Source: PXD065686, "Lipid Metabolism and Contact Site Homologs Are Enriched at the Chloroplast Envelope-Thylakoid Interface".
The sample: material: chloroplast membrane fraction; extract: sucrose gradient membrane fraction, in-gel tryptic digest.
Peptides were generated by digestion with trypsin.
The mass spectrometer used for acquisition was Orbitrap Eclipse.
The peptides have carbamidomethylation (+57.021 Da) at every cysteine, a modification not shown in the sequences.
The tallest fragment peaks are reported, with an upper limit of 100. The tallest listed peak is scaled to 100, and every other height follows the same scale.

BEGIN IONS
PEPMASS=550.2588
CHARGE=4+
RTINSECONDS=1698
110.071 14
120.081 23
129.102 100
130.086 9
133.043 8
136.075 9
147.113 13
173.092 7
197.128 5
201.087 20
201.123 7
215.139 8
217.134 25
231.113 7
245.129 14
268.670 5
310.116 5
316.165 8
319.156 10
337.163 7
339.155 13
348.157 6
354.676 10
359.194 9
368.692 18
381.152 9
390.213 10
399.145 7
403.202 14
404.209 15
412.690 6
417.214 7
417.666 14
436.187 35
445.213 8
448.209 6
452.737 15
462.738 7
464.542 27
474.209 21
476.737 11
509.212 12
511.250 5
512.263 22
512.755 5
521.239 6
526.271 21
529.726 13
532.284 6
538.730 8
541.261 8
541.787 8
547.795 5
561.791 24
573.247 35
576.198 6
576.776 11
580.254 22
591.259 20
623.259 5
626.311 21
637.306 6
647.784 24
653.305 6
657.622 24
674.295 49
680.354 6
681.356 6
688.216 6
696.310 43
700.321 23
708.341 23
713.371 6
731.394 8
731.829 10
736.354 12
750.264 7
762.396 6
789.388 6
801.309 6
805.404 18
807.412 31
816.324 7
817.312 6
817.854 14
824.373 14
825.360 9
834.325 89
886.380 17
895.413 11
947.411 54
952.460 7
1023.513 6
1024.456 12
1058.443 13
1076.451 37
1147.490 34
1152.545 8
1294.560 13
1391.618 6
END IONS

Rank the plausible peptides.
VKAQHGDAPFAELCTHCEK, confident, 99%

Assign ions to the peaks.
147.113  y(1)
436.187  y(3)
573.247  y(4)
674.295  y(5)
834.325  y(6)
417.666  y(6) 2+
947.411  y(7)
474.209  y(7) 2+
1076.451  y(8)
538.730  y(8) 2+
1147.490  y(9)
1294.560  y(10)
647.784  y(10) 2+
1391.618  y(11)
696.310  y(11) 2+
464.542  y(11) 3+
731.829  y(12) 2+
817.854  y(14) 2+
886.380  y(15) 2+
591.259  y(15) 3+
657.622  y(17) 3+
700.321  y(18) 3+
368.692  b(7) 2+
807.412  b(8)
404.209  b(8) 2+
452.737  b(9) 2+
526.271  b(10) 2+
561.791  b(11) 2+
626.311  b(12) 2+
129.102  y(1)-H2O
130.086  y(1)-NH3
1058.443  y(8)-H2O
529.726  y(8)-H2O 2+
173.092  int. AE-CO
201.087  int. AE
217.134  int. PF-CO
245.129  int. PF
310.116  int. HGD
316.165  int. APF
337.163  int. AQH
348.157  int. FAE
381.152  int. HGDA
399.145  int. CTH
445.213  int. PFAE
110.071  immonium H
120.081  immonium F
133.043  immonium C(cam)

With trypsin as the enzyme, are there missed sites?
1 found, after K2.

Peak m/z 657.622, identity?
At m/z 657.622: y(17) 3+, corresponding to the last 17 residues (AQHGDAPFAELCTHCEK), charge 3+.

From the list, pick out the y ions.
y1, y3, y4, y5, y6, y7, y8, y9, y10, y11, y12, y14, y15, y17 and y18.